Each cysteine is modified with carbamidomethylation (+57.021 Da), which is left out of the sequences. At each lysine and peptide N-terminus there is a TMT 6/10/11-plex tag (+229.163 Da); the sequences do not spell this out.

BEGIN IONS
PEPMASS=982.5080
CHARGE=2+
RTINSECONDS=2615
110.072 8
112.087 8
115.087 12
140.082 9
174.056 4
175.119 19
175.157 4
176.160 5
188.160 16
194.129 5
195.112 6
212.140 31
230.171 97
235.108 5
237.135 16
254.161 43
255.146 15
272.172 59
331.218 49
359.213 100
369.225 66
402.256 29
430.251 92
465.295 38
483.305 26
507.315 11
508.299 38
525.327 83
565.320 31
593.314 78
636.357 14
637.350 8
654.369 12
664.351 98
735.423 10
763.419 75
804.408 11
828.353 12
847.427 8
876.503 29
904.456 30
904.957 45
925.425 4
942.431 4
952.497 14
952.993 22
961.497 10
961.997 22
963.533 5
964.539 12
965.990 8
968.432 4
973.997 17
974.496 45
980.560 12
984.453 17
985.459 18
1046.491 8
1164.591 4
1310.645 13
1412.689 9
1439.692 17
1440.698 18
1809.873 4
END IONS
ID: EAYAVLSW[+31.9898]EEPRPR (prob. 0.90)
Modifications: dioxidation on W8
Bonds covered: 11 of 13
Protein: Myomesin-3 (Myom3, A2ABU4)
Protein positions: 515-528
Observed mass: 1963.001 Da
Residues whose order the peaks leave open: W8-E9, P11-R12
Fragment matches:
175.119	y1
272.172	y2
525.327	y4
654.369	y5
359.213	b1
430.251	b2
593.314	b3
664.351	b4
763.419	b5
876.503	b6
963.533	b7
1310.645	b9
1439.692	b10
254.161	y2-H2O
255.146	y2-NH3
507.315	y4-H2O
508.299	y4-NH3
636.357	y5-H2O
984.453	y7-NH3
331.218	a1
402.256	a2
565.320	a3
735.423	a5
973.997	p-NH3²⁺
235.108	int AY
112.087	Imm-R-NH3
230.171	intact tag
985.459	y7-NH3+i
1440.698	b10+i

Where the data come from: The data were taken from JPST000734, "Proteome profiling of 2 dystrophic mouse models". Sample source (organism): Mus musculus. Conditions of this sample: strain: C57BL/6 background; material: tibialis anterior muscle; health: mixed: healthy and Duchenne muscular dystrophy models; time: 16 weeks of age; multiplexed genotypes: wild type, mdx, mdx52 (3 mice each); fraction: IEF fraction 64. enzyme=trypsin. Instrument = Q Exactive; fragmentation = HCD.